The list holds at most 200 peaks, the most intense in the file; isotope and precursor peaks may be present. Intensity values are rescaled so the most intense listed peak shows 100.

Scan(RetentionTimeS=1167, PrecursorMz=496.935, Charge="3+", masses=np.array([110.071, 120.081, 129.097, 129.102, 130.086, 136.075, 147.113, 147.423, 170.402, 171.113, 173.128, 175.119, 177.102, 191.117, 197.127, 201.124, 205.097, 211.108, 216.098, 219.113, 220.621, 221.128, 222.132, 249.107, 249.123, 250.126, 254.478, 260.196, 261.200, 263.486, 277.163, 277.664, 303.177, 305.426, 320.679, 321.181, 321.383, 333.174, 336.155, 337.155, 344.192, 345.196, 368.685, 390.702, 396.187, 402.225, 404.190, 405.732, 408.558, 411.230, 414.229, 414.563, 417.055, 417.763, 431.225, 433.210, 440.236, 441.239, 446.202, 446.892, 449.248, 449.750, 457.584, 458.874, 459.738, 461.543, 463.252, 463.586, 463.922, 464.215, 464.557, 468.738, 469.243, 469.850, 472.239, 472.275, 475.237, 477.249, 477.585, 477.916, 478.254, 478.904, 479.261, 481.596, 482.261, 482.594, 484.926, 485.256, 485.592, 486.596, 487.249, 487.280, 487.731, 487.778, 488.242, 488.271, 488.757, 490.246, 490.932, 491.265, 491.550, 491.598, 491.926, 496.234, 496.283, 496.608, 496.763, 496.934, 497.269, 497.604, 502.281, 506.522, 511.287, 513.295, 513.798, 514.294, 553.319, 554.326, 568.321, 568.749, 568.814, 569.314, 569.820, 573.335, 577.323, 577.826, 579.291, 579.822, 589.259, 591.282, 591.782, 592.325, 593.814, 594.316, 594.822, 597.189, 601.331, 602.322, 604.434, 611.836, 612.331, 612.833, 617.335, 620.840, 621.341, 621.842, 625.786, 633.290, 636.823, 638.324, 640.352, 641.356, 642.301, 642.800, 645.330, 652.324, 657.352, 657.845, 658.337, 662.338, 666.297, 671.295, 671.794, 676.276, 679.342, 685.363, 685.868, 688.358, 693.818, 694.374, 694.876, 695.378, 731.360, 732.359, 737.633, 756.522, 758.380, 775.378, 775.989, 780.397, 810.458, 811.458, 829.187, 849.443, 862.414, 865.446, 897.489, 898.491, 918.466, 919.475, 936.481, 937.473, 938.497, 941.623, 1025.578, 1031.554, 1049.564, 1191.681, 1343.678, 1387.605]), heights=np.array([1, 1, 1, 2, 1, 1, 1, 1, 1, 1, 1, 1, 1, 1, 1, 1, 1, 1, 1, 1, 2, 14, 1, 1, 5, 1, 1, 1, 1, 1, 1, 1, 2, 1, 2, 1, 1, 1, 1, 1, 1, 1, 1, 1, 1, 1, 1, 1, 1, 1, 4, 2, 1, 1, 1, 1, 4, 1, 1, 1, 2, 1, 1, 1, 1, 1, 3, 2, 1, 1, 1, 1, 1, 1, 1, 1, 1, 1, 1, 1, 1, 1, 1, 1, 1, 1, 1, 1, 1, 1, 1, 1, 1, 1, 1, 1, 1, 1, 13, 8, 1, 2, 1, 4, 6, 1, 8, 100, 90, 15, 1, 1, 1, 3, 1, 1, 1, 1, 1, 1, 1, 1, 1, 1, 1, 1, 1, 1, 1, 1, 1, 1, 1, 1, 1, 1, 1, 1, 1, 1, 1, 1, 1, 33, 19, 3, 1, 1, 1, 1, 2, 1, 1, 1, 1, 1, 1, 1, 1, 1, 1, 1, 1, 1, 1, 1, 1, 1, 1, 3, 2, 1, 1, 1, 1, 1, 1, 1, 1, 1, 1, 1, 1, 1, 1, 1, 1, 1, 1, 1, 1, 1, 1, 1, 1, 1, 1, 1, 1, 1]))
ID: TFSQKSGLSIHQR
Estimated probability: 99%
Explained intensity: 87%; Bond coverage: 12 of 12
What each peak is:
175.119,y1+
303.177,y2+
440.236,y3+
220.621,y3++
553.319,y4+
277.163,y4++
640.352,y5+
320.679,y5++
810.458,y7+
405.732,y7++
897.489,y8+
449.248,y8++
1025.578,y9+
513.295,y9++
577.323,y10++
620.840,y11++
414.229,y11+++
694.374,y12++
463.252,y12+++
249.123,b2+
336.155,b3+
464.215,b4+
679.342,b6+
368.685,b7++
849.443,b8+
936.481,b9+
468.738,b9++
1049.564,b10+
593.814,b11++
657.845,b12++
568.321,y10-H2O++
568.814,y10-NH3++
611.836,y11-H2O++
612.331,y11-NH3++
685.363,y12-H2O++
446.202,b4-H2O+
918.466,b9-H2O+
459.738,b9-H2O++
1031.554,b10-H2O+
221.128,a2+
490.932,parent-H2O+++
496.934,parent+++
171.113,internal-GL
173.128,internal-LS-CO
201.124,internal-LS
216.098,internal-SQ
344.192,internal-SQK
431.225,internal-SQKS
110.071,immonium H
120.081,immonium F
222.132,a2+ iso1
250.126,b2+ iso1
277.664,y4++ iso1
321.181,y5++ iso1
337.155,b3+ iso1
414.563,y11+++ iso1
441.239,y3+ iso1
449.750,y8++ iso1
463.586,y12+++ iso1
463.922,y12+++ iso2
469.243,b9++ iso1
491.265,parent-H2O+++ iso1
491.598,parent-H2O+++ iso2
497.269,parent+++ iso1
497.604,parent+++ iso2
513.798,y9++ iso1
554.326,y4+ iso1
569.314,y10-NH3++ iso1
569.820,y10-NH3++ iso2
577.826,y10++ iso1
594.316,b11++ iso1
594.822,b11++ iso2
612.833,y11-NH3++ iso1
621.341,y11++ iso1
621.842,y11++ iso2
641.356,y5+ iso1
685.868,y12-H2O++ iso1
694.876,y12++ iso1
695.378,y12++ iso2
811.458,y7+ iso1
898.491,y8+ iso1
919.475,b9-H2O+ iso1

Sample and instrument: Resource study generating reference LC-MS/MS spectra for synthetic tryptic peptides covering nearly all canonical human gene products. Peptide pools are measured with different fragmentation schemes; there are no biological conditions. Experimental condition: run type: standard. Fragmentation was carried out by HCD. Source: synthetic peptides.